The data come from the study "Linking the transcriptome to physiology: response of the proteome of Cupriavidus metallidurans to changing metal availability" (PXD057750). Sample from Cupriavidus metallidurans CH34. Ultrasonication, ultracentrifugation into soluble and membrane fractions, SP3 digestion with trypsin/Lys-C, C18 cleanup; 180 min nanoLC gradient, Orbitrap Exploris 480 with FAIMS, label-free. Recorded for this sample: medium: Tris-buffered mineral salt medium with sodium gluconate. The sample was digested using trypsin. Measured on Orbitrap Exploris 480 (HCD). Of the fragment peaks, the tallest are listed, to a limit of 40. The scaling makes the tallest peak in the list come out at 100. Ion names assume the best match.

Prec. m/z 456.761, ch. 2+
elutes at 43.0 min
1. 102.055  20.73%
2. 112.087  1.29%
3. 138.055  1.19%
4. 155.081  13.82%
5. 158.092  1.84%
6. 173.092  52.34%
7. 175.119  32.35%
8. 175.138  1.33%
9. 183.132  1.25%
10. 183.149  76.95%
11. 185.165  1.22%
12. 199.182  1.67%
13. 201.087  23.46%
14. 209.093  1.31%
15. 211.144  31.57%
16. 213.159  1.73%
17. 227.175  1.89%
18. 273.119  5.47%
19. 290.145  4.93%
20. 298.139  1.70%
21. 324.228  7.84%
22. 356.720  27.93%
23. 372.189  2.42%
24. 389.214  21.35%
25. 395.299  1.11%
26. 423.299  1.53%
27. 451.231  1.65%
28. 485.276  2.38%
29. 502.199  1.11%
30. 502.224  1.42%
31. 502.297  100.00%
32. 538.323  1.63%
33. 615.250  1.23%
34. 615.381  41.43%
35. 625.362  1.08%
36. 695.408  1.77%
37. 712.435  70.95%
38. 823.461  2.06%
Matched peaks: 175.119 is y(1)+ +R; 290.145 is y(2)+ +D; 389.214 is y(3)+ +V; 502.297 is y(4)+ +L; 615.381 is y(5)+ +I; 712.435 is y(6)+ +P; 356.720 is y(6)++; 201.087 is b(2)+ +AE; 298.139 is b(3)+ +P; 158.092 is y(1)-NH3+; 273.119 is y(2)-NH3+; 372.189 is y(3)-NH3+; 485.276 is y(4)-NH3+; 695.408 is y(6)-NH3+; 823.461 is y(7)-H2O+; 173.092 is a(2)+; 183.149 is int. PI-CO; 185.165 is int. LV-CO; 199.182 is int. IL-CO; 211.144 is int. PI; 213.159 is int. LV; 227.175 is int. IL; 324.228 is int. PIL; 423.299 is int. PILV; 538.323 is int. PILVD; 102.055 is immonium E; 112.087 is immonium R-NH3
Putative peptide: AEPILVDR [almost certain, 99%]
Mods: none | Elemental formula: C40H69N11O13 | Matched intensity: 95% | Source protein: Thioredoxin reductase (trxB, Q1LQK6) | Residues: 182-189 | Organism: Cupriavidus metallidurans | Neutral mass: 911.507 Da | Order not shown by the fragments: A1-E2